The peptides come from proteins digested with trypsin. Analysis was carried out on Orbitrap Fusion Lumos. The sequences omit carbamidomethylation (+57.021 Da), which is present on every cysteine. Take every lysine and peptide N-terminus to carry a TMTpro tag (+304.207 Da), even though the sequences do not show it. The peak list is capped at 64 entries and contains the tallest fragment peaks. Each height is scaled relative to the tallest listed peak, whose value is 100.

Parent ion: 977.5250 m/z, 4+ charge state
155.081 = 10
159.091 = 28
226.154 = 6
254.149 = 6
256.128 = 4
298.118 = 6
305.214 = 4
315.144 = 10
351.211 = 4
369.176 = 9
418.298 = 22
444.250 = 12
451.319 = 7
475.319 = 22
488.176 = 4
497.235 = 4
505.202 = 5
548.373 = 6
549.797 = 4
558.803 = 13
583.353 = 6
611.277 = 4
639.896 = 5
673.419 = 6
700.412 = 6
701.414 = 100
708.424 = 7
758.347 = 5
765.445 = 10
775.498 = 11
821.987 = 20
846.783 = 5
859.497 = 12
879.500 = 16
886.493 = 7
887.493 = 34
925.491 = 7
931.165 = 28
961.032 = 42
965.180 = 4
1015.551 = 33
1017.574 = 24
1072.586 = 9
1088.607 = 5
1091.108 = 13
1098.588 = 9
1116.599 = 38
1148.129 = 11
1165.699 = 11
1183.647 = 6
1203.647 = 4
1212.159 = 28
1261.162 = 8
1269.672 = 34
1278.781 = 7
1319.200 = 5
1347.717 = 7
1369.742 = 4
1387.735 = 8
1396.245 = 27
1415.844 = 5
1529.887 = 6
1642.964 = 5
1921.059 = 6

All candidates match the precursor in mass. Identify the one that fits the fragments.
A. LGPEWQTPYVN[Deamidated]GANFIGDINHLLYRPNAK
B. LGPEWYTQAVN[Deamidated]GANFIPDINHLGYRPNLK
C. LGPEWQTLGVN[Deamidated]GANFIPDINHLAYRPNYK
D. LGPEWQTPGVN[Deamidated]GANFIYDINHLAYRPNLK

Option D: LGPEWQTPGVN[Deamidated]GANFIYDINHLAYRPNLK. b and y ions that find a matching peak: 21 for A, 6 for B, 10 for C and 33 for D.

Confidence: 99%
Peak annotations: internal GP = 155.081, immonium W = 159.091, internal PGV = 254.149, internal TPG = 256.128, intact tag = 305.214, internal WQ = 315.144, internal PGVN[Deamidated] = 369.176, b1 = 418.298, y1 = 451.319, b2 = 475.319, internal PGVN[Deamidated]GA = 497.235, y7++ = 583.353, y8++ = 639.896, a4 = 673.419, b4 = 701.414, y9++ = 708.424, y10++ = 765.445, y4 = 775.498, y11++ = 821.987, y19+++ = 846.783, a5 = 859.497, y12++ = 879.500, b5 = 887.493, y22+++ = 931.165, y13++ = 961.032, b6 = 1015.551, y14++ = 1017.574, a7 = 1088.607, y15++ = 1091.108, b7-H2O = 1098.588, b7 = 1116.599, y16++ = 1148.129, y7 = 1165.699, y17++ = 1183.647, y18-NH3++ = 1203.647, y18++ = 1212.159, y19-NH3++ = 1261.162, y19++ = 1269.672, y8 = 1278.781, y20++ = 1319.200, y21++ = 1347.717, b10 = 1369.742, y22-NH3++ = 1387.735, y22++ = 1396.245, y9 = 1415.844, y10 = 1529.887, y11 = 1642.964, y13 = 1921.059